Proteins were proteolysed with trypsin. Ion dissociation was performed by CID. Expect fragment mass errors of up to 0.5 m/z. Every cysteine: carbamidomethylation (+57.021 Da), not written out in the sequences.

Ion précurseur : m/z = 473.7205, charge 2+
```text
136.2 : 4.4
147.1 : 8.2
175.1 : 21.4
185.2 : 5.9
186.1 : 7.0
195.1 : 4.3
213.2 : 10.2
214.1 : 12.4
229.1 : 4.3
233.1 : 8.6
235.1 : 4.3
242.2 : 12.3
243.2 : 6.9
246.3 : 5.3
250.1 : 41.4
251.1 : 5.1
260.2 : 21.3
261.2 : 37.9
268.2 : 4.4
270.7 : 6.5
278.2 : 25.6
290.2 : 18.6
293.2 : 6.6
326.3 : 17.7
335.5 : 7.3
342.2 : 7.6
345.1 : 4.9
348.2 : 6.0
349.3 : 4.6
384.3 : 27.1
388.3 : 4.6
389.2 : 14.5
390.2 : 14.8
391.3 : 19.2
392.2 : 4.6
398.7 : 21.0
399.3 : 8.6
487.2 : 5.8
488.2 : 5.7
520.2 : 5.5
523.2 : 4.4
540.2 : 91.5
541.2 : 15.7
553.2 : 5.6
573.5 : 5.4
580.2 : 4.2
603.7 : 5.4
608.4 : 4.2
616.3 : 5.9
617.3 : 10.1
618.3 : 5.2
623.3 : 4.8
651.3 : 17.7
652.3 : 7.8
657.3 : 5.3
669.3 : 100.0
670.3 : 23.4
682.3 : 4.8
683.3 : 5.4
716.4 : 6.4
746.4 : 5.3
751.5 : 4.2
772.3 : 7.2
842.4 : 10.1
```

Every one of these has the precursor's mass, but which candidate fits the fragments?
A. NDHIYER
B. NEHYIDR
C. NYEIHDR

It is C, NYEIHDR.

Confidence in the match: 98%
Labelled peaks: 136.2 (immonium Y), 175.1 (y1), 250.1 (a2), 260.2 (b2-H2O), 261.2 (b2-NH3), 270.7 (y4++), 278.2 (b2), 290.2 (y2), 326.3 (y5-H2O++), 389.2 (b3-H2O), 390.2 (b3-NH3), 520.2 (b4), 523.2 (y4-NH3), 540.2 (y4), 541.2 (y4 iso1), 651.3 (y5-H2O), 657.3 (b5), 669.3 (y5), 670.3 (y5 iso1), 772.3 (b6)